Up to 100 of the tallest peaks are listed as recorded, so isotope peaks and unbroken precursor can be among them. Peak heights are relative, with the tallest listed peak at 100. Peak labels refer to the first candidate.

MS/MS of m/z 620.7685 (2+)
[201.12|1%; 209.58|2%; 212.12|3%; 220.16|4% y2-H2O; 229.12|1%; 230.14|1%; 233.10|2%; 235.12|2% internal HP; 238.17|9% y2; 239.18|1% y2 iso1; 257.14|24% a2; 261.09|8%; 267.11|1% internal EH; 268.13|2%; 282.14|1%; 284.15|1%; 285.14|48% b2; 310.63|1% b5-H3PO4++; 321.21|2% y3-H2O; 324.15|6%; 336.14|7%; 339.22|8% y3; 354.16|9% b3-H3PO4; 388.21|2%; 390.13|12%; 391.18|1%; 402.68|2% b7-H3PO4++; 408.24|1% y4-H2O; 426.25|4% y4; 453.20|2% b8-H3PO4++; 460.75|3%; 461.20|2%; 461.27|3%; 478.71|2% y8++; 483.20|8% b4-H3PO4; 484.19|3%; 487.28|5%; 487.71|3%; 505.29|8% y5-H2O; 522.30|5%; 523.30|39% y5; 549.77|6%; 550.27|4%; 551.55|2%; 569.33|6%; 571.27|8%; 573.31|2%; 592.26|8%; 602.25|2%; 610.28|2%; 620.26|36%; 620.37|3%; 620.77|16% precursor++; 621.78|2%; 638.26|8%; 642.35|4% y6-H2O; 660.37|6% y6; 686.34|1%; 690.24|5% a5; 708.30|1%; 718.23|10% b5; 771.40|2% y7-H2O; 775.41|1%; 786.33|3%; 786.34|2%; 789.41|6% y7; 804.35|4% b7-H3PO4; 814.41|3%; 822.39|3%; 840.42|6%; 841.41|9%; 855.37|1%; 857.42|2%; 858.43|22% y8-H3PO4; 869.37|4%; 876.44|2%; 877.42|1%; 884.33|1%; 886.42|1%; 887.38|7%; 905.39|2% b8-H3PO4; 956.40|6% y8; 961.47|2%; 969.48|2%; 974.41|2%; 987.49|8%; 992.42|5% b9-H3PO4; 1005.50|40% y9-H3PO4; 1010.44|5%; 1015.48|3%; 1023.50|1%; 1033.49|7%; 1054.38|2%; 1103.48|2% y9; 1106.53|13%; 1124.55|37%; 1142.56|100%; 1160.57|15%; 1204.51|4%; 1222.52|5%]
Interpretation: HFS[Phospho]EHPSTSK[Label:2H(4)]
How sure: very high
Not ruled out: n/a
Mods: phosphorylation on S3 and a SILAC label on K10
Chemical formula: C50H70[2H]4N15O20P
Calculated mass: 1239.5223 Da
Precursor mass error: +0.1 ppm
Share of listed intensity explained: 42%
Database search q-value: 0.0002
Observed mass: 1239.522 Da

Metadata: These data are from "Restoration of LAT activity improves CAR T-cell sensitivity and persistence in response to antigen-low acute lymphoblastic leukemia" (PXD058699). Organism(s): Homo sapiens. The peptides result from digestion with trypsin. Data were collected on Q Exactive HF-X. Fragments with a clear isotope pattern were recalculated as singly charged ions.